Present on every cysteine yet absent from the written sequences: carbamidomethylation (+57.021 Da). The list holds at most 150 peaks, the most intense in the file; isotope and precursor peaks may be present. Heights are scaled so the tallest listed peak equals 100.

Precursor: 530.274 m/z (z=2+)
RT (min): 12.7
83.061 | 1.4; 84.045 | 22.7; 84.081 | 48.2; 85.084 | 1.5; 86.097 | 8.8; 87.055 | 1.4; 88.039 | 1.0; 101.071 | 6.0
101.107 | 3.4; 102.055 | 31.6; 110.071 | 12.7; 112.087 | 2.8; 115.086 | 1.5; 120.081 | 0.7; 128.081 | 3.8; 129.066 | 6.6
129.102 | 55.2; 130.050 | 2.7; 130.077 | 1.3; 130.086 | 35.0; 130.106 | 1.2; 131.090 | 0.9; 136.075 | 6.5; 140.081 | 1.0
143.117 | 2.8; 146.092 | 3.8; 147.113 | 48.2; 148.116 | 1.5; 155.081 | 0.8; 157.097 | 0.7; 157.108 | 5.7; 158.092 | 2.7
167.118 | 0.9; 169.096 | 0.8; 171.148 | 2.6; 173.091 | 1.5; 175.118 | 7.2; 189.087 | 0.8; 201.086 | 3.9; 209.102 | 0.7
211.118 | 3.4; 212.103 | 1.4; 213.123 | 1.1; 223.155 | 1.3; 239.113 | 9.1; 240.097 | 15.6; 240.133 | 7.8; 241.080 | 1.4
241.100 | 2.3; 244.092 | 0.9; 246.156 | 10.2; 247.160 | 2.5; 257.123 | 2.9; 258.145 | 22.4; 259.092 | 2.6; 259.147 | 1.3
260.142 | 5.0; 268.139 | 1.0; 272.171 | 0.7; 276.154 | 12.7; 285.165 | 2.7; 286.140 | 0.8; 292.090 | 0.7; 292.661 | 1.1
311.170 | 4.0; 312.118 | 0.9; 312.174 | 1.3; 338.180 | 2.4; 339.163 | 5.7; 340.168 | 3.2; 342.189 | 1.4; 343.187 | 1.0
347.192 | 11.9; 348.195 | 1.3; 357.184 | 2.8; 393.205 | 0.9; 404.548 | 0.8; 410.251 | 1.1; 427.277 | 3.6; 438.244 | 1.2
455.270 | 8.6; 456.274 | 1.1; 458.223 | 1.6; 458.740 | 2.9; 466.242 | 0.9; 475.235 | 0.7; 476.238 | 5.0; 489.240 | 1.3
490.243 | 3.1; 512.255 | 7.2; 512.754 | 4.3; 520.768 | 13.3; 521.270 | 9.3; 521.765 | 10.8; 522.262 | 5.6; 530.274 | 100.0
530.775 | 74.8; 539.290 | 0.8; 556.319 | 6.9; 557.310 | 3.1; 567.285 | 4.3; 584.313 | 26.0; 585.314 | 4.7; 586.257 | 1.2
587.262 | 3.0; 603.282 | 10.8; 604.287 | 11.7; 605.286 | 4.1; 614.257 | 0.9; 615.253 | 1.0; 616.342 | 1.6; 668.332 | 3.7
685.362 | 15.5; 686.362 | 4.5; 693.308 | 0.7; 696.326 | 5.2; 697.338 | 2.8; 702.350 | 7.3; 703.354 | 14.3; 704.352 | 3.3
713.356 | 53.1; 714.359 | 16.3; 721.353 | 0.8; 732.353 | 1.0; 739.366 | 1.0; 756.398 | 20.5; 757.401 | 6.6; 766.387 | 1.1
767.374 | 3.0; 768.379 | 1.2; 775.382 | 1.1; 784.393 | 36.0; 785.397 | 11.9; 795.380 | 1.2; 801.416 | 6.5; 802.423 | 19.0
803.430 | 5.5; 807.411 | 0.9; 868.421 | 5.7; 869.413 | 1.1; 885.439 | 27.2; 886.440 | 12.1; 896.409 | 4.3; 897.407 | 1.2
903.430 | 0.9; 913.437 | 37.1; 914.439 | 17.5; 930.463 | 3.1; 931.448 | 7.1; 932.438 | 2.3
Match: RQGLEEAEK [99%]
Theoretical neutral mass: 1058.5356 Da
Explained intensity: 73%
Precursor neutral mass: 1058.533 Da
Annotation:
ion	m/z
immonium E-H2O	84.045
immonium K-NH3	84.081
immonium K-NH3 isotope	85.084
immonium L/I	86.097
immonium Q	101.071
immonium K	101.107
immonium E	102.055
immonium R-NH3	112.087
y1-H2O	129.102
y1-NH3	130.086
y1-NH3 isotope	131.090
y1	147.113
y1 isotope	148.116
internal EA-CO	173.091
internal EA	201.086
internal EE-H2O	241.080
y2-H2O	258.145
internal EE	259.092
y2-H2O isotope	259.147
b2-NH3	268.139
y2	276.154
b2	285.165
b5++	292.661
b3	342.189
y3	347.192
y3 isotope	348.195
b6++	357.184
a4	427.277
b4-NH3	438.244
b4	455.270
b4 isotope	456.274
y4-H2O	458.223
y4	476.238
precursor-NH3++	521.765
precursor-NH3++ isotope	522.262
precursor++	530.274
precursor++ isotope	530.775
a5	556.319
b5-NH3	567.285
b5	584.313
b5 isotope	585.314
y5-H2O	587.262
a6	685.362
a6 isotope	686.362
b6-NH3	696.326
b6	713.356
b6 isotope	714.359
a7	756.398
a7 isotope	757.401
b7-H2O	766.387
b7-NH3	767.374
b7-NH3 isotope	768.379
y7	775.382
b7	784.393
b7 isotope	785.397
a8	885.439
a8 isotope	886.440
b8-NH3	896.409
b8-NH3 isotope	897.407
b8	913.437
b8 isotope	914.439

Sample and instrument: This one is from Mytilus edulis. Digestive gland mitochondria; Pro-Q Diamond phosphoprotein enrichment; short SDS-PAGE, in-gel reduction, alkylation, trypsin digestion, StageTip cleanup; nano-LC reversed phase ESI-MS/MS on Q Exactive Plus, label-free. Recorded for this sample: material: digestive gland mitochondria; extract: phosphoprotein enrichment; treatment: hypoxia-reoxygenation (10 min anoxia, 15 min reoxygenation). Cleavage enzyme: trypsin.